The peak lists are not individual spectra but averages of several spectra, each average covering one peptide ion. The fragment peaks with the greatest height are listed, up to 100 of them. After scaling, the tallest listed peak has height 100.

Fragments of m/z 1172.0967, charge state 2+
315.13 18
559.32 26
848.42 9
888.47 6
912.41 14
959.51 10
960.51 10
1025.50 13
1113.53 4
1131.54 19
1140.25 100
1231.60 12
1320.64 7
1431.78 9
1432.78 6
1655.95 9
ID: VGVADVM(ox)SHISTGGGASLELLEGK [0.90]
Modified residues: oxidation on M7; Chemical formula: C99H167N27O36S; Theoretical neutral mass: 2342.1788 Da; Explained intensity: 45%
Explained peaks: 315.13 (y3-H2O), 559.32 (y5), 888.47 (y8), 912.41 (b9), 959.51 (y9), 1025.50 (b10), 1231.60 (y13), 1431.78 (y15), 1432.78 (y15 M+1), 1655.95 (y17)

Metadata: The sample under study is from Zea mays. The data were collected using HCD fragmentation. MS2 resolution: low (0.5 m/z tolerance).